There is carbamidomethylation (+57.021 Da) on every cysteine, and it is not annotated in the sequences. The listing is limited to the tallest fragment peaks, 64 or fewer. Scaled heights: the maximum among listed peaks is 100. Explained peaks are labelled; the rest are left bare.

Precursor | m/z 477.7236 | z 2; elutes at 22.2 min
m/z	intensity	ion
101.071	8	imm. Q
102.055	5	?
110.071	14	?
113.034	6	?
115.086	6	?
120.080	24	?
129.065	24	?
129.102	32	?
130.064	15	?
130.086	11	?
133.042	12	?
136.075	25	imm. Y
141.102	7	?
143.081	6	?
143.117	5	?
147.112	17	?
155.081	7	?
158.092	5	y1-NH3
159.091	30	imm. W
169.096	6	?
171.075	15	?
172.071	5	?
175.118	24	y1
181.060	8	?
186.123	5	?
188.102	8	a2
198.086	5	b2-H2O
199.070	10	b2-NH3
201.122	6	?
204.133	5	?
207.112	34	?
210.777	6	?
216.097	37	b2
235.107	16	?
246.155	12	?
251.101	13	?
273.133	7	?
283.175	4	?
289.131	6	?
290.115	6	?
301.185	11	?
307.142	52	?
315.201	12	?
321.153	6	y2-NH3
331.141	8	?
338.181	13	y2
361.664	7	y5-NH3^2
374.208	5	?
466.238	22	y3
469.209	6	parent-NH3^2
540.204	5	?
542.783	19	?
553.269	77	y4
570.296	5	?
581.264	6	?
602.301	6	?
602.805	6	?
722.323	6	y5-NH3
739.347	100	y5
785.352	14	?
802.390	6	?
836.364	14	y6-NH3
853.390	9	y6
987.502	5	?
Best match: TNWSQYR
Conf.: 0.99
PTMs: none
Formula: C42H59N13O13
Intensity explained: 45%
Bonds covered: 6 of 6
Precursor neutral mass: 953.433 Da
Cleavage: one end was not made by the enzyme

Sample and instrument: Organism: Actinia fragacea. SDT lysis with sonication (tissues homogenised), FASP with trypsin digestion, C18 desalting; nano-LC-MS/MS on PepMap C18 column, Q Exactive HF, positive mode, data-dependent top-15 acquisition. Conditions of this sample: extract: SDT buffer protein extract, trypsin digest. Peptides were produced with trypsin as the protease. Recorded with HCD fragmentation (instrument: Q Exactive HF).